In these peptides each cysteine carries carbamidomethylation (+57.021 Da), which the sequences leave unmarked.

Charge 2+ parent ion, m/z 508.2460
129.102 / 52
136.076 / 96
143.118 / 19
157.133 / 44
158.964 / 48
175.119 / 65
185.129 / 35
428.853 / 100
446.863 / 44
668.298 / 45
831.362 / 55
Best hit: IAYSQYDR, 0.80
Measured neutral mass: 1014.477 Da
Assigned peaks: Y immonium (136.076) | y1 (175.119) | y6 (831.362) | y5 (668.298) | a2 (157.133) | b2 (185.129)

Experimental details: The sample analysed here came from Rattus norvegicus. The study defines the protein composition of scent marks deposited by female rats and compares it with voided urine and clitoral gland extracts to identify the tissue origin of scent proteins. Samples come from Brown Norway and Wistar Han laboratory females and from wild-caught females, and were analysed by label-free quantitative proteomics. Sample conditions: method: nanoLC-MS/MS, data-dependent acquisition, label-free. Proteins were subjected to digestion with trypsin.